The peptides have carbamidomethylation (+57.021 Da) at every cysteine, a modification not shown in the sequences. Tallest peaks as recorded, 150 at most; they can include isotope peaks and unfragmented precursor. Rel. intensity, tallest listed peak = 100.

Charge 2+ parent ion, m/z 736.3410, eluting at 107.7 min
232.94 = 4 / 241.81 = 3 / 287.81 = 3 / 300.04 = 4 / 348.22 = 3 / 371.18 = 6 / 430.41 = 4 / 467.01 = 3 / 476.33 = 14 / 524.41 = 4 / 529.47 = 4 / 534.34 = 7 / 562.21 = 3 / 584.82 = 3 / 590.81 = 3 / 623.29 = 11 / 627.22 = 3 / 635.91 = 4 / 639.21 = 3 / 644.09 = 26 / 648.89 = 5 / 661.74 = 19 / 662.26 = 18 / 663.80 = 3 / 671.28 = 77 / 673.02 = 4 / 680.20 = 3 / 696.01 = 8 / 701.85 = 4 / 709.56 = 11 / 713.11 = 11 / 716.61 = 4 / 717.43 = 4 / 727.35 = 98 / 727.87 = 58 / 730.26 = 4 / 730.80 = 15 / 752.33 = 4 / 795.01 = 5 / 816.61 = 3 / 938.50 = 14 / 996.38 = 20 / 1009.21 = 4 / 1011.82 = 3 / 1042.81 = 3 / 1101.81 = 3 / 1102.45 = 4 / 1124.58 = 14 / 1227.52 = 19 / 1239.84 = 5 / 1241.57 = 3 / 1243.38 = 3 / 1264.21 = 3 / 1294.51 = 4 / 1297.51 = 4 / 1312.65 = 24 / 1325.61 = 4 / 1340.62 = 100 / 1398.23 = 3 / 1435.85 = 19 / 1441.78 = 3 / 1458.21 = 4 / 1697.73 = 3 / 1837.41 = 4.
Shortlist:
* ALGEYGEEFKDTL, 99%
Modifications: none
Elemental formula: C66H98N14O24
Calculated monoisotopic mass: 1470.6878 Da
Share of listed intensity explained: 53%
Bond coverage: 7 of 12
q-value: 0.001
Organism: Desulfonema magnum
Neutral mass: 1470.667 Da
Residues whose order the peaks leave open: A1-E4, G6-E7, D11-T12
Fragment annotation:
  348.22 y3
  371.18 b4
  476.33 y4
  534.34 b5
  623.29 y5
  671.28 b12²⁺
  727.35 precursor-H2O²⁺
  752.33 y6
  938.50 y8
  996.38 b9
  1124.58 b10
  1312.65 a12
  1340.62 b12

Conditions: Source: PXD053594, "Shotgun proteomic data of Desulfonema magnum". Organism of origin: Desulfonema magnum str. Montpellier. The sample: material: cells; medium: propionate; extract: whole-cell lysate, in-solution tryptic digest (shotgun). Proteolysis was carried out with trypsin. The instrument used was Bruker Daltonics amaZon series. Fragment m/z values are accurate only to about 0.5.